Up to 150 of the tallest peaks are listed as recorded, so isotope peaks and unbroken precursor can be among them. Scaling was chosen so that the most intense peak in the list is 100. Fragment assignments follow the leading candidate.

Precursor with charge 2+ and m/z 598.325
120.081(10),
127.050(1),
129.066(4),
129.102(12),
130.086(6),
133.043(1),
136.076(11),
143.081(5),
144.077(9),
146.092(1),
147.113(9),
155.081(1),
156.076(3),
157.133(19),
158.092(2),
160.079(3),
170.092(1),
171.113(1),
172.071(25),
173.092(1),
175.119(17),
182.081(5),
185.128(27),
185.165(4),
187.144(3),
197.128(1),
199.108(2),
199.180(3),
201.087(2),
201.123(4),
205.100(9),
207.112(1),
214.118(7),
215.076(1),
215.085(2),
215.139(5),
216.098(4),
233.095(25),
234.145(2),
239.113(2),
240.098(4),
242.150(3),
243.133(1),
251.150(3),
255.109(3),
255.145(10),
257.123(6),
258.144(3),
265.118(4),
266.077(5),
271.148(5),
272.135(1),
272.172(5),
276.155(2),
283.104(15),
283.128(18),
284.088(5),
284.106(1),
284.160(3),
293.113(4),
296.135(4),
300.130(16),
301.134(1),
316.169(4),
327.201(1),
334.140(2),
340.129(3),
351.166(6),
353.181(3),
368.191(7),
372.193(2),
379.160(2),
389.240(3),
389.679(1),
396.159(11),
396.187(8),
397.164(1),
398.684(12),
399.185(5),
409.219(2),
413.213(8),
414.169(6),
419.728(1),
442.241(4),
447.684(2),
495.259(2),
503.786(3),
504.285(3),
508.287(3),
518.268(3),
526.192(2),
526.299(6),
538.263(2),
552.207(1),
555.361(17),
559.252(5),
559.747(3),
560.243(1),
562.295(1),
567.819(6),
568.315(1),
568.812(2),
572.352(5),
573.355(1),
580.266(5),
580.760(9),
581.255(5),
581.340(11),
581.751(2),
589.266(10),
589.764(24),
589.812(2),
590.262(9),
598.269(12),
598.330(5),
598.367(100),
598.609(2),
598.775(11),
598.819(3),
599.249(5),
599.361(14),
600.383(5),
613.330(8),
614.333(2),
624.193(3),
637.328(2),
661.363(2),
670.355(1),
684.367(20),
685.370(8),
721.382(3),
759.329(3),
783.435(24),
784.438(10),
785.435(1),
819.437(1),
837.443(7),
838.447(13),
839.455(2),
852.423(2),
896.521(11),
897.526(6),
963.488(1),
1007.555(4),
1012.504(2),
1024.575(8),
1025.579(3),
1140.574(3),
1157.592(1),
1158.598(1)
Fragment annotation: 147.113 -> y1 +K, 276.155 -> y2 +E, 389.240 -> y3 +L, 526.299 -> y4 +H, 613.330 -> y5 +S, 684.367 -> y6 +A, 783.435 -> y7 +V, 896.521 -> y8 +L, 1024.575 -> y9 +Q, 172.071 -> b1 +[Carbamyl]-Q, 300.130 -> b2 +Q, 413.213 -> b3 +L, 670.355 -> b6 +VAS, 129.102 -> y1-H2O, 130.086 -> y1-NH3, 258.144 -> y2-H2O, 508.287 -> y4-H2O, 1007.555 -> y9-NH3, 503.786 -> y9-H2O(2+), 283.104 -> b2-NH3, 396.187 -> b3-NH3, 495.259 -> b4-NH3, 144.077 -> a1, 272.135 -> a2, 589.812 -> parent-NH3(2+), 296.135 -> internal ASH, 409.219 -> internal ASHL, 284.106 -> b2-NH3 13C, 301.134 -> b2 13C, 504.285 -> y9-H2O(2+) 13C, 614.333 -> y5 13C, 685.370 -> y6 13C, 784.438 -> y7 13C, 785.435 -> y7 13C2, 897.526 -> y8 13C, 1025.579 -> y9 13C
Best match: [Carbamyl]-QQLVASHLEK (prob. 0.90)
Molecular formula: C51H86N16O17 | Calculated monoisotopic mass: 1194.6357 Da | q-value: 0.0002 | Taxon: Homo sapiens | Measured neutral mass: 1194.635 Da | Order not fixed by the main ion series: none

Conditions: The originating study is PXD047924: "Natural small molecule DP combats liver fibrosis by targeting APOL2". The sample comes from Homo sapiens. Conditions of this sample: strain: LX-2; material: hepatic stellate cells (live-cell labeling); comparison: 10 µM DP-PT probe versus no-probe control. Proteins were digested with trypsin. Acquisition: HCD on Q Exactive.